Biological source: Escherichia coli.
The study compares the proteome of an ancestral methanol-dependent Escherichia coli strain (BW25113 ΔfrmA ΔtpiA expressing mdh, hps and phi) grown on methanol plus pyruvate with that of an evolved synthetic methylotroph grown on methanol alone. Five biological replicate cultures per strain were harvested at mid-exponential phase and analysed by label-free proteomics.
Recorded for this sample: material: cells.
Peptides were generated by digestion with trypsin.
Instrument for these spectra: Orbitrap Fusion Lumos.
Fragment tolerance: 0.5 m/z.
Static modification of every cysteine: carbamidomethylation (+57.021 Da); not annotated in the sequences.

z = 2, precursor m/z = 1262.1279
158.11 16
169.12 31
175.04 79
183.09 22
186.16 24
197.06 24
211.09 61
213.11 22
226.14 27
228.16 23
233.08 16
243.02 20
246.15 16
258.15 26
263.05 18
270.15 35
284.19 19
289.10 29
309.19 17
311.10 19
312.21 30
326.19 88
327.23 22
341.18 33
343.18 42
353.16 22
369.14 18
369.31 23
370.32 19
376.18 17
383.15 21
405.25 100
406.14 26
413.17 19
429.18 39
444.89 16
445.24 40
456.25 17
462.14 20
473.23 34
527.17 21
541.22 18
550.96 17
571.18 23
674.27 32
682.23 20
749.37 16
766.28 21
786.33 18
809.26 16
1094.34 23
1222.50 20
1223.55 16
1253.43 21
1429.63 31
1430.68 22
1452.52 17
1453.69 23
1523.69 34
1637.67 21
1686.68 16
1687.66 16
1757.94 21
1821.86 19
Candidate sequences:
1. ARDFLYAGAEAGVMVLNAGPDVMR - 90%
Modifications: none
Elemental formula: C110H175N31O33S2
Intensity explained: 48%
Cleavages seen: 10 of 23
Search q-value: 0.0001
Taxon: Escherichia coli
Measured neutral mass: 2522.241 Da
Order taken from the database: A1-R2, F4-Y6, G8-E10, A11-G12, V13-M14, V15-A18, G19-D21, V22-M23
Fragment ions: 175.04 -> y1 +R; 405.25 -> y3 +VM; 674.27 -> y6 +GPD; 1429.63 -> y14; 1686.68 -> y17 +GAE; 1757.94 -> y18 +A; 228.16 -> b2 +AR; 343.18 -> b3 +D; 766.28 -> b6 +FLY; 1094.34 -> b10; 1222.50 -> b12 +AG; 1452.52 -> b14 +VM; 158.11 -> y1-17; 289.10 -> y2-17; 211.09 -> b2-17; 326.19 -> b3-17; 473.23 -> b4-17; 749.37 -> b6-17; 462.14 -> a4; 809.26 -> a7; 1821.86 -> a18; 406.14 -> y3 isotope; 1223.55 -> b12 isotope; 1430.68 -> y14 isotope; 1687.66 -> y17 isotope